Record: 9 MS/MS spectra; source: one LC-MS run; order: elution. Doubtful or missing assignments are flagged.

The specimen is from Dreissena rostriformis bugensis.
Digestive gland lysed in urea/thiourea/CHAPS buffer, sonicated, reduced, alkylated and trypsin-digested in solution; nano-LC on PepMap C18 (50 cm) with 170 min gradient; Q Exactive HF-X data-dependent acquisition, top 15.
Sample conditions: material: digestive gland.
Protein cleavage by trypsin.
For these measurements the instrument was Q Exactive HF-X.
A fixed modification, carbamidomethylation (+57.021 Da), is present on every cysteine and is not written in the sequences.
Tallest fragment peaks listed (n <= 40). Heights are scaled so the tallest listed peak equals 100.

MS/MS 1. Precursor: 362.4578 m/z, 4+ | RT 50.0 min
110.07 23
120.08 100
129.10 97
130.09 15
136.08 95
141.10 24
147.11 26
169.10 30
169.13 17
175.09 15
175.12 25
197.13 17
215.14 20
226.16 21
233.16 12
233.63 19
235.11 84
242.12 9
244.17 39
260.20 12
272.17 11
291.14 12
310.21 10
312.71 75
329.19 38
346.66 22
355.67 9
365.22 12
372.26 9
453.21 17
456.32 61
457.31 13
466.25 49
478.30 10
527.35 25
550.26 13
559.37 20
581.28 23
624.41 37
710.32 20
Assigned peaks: 147.11 [y(1)]; 244.17 [y(2)]; 372.26 [y(3)]; 129.10 [y(1)-H2O]; 130.09 [y(1)-NH3]; 226.16 [y(2)-H2O]; 581.28 [b(5)-H2O]; 291.14 [b(5)-H2O^2]; 110.07 [H immonium]; 120.08 [F immonium]; 136.08 [Y immonium]
Candidates, best first:
1) KFDHALYSLKPK (60%)
2) none of these (40%)

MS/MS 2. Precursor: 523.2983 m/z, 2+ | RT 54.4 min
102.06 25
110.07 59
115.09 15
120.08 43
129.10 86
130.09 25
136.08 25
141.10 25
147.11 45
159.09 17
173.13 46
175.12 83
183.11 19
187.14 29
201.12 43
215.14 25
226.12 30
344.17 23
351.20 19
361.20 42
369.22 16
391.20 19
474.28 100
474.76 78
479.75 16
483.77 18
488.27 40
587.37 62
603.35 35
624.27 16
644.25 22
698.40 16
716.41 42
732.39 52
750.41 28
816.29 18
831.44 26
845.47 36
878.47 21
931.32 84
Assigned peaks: 147.11 [y(1)]; 603.35 [y(6)]; 732.39 [y(7)]; 845.47 [y(8)]; 201.12 [b(2)]; 129.10 [y(1)-H2O]; 130.09 [y(1)-NH3]; 183.11 [b(2)-H2O]; 173.13 [a(2)]; 102.06 [E immonium]
Candidates, best first:
1) VTLESNAAIK (90%)

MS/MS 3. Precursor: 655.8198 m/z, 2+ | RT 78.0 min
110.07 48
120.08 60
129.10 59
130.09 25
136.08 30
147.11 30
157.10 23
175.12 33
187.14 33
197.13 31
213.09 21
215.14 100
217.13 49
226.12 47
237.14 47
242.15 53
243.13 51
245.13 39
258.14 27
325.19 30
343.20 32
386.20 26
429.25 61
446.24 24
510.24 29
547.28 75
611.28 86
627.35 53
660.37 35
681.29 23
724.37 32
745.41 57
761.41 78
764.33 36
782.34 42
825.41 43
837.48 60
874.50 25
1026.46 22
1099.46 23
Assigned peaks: none
Candidates, best first: no peptide assigned

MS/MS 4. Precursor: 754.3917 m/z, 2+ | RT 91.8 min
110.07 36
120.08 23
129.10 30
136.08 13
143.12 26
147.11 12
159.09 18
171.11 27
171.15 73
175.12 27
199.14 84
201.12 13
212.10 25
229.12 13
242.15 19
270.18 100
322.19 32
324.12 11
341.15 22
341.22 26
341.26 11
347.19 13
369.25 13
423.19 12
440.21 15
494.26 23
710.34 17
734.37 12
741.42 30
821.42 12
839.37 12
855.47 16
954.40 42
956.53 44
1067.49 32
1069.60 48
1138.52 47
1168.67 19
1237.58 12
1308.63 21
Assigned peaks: none
Candidates, best first: none found

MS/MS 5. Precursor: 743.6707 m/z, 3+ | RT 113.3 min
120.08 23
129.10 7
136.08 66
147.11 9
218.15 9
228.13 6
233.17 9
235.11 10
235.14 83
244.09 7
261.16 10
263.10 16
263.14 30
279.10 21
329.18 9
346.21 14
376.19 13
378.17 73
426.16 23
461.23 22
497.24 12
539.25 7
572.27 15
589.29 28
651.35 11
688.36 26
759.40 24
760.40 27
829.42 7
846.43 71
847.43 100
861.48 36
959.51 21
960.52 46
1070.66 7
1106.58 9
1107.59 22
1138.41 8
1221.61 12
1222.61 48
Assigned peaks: 651.35 [y(5)]; 861.48 [y(7)]; 1138.41 [b(9)]; 120.08 [F immonium]; 136.08 [Y immonium]
Candidates, best first:
1) TGMVCHYCEMVPIEFVTR (60%)
2) none of these (40%)
Probable co-eluting peptide: VYDFLSAVQDQAK/2 at m/z 742.37, with 147.11 [y(1)]; 218.15 [y(2)]; 263.14 [b(2)]; 346.21 [y(3)]; 378.17 [b(3)]; 461.23 [y(4)]; 589.29 [y(5)]; 688.36 [y(6)]; 759.40 [y(7)]; 846.43 [y(8)]; 959.51 [y(9)]; 1106.58 [y(10)]; 1221.61 [y(11)]

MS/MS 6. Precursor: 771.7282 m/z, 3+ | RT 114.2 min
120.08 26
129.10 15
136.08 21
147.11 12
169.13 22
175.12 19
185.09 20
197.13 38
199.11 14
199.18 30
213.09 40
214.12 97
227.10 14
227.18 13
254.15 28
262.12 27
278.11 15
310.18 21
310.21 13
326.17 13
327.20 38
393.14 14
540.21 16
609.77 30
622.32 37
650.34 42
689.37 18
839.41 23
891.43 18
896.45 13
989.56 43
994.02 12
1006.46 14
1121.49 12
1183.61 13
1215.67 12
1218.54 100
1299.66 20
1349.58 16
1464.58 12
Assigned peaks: none
Candidates, best first: no confident match
Some peaks fit a peptide that may have been co-isolated: VNIVFNYDMPDDSDTYLHR/3 at m/z 772.02, with 175.12 [y(1)]; 214.12 [b(2)]; 327.20 [b(3)]; 689.37 [y(5)]; 891.43 [y(7)]; 1006.46 [y(8)]; 1121.49 [y(9)]; 1218.54 [y(10)]; 1349.58 [y(11)]

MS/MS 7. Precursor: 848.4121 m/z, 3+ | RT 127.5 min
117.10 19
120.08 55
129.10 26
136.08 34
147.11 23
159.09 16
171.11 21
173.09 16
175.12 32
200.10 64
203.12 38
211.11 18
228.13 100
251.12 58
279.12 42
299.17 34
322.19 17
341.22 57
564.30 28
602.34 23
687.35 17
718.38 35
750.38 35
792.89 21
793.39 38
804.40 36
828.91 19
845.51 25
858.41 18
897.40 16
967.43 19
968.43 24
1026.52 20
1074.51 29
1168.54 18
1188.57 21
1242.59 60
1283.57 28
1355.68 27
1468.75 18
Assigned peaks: none
Candidates, best first: unknown

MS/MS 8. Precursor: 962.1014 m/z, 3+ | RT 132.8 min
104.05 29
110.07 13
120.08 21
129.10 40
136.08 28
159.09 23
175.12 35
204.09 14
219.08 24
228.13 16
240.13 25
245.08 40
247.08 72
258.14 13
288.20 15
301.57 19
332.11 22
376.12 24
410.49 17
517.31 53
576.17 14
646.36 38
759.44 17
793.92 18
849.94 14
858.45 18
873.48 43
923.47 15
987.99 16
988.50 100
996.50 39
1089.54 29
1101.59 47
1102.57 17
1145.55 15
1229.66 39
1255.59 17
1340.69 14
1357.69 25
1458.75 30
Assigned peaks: none
Candidates, best first: unassigned

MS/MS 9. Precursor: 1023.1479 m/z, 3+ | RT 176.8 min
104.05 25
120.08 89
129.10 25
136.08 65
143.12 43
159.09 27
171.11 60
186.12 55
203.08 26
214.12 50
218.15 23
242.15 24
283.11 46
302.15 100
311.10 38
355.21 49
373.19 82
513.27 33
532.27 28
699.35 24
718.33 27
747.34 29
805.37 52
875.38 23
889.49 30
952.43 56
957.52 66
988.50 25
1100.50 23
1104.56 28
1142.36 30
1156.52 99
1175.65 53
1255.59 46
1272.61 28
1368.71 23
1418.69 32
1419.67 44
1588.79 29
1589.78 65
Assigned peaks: none
Candidates, best first: unassigned